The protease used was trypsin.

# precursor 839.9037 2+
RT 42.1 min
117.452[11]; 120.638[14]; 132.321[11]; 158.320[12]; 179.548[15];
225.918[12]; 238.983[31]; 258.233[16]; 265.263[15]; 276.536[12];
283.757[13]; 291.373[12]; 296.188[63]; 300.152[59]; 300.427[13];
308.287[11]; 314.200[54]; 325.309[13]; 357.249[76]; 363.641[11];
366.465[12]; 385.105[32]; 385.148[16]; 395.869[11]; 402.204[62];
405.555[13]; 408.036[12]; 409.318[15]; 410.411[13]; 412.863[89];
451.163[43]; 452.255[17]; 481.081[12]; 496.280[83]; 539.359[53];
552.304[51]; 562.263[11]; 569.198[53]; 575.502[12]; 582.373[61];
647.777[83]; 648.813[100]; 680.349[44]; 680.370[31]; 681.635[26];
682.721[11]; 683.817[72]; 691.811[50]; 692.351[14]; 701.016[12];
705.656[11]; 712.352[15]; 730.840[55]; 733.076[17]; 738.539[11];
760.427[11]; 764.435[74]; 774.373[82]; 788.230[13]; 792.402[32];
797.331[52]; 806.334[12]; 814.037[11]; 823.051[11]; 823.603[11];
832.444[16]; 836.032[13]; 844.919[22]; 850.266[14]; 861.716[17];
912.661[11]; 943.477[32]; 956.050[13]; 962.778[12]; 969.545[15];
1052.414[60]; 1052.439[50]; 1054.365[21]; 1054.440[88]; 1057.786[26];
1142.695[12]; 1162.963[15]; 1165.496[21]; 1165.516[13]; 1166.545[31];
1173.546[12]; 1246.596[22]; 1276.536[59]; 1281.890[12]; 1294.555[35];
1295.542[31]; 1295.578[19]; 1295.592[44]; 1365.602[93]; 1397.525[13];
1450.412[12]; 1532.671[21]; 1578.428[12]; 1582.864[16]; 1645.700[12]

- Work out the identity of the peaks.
  b5-18	496.280
y4	552.304
y9^2	647.777
y5	680.370
y11-18^2	730.840
y7	1052.439
y8	1165.516
y9-18	1276.536
y9	1294.555
y10	1365.602
b12	1532.671

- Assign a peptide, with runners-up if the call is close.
  LSLAEIY(ph)EQEYIK (prob. 98%)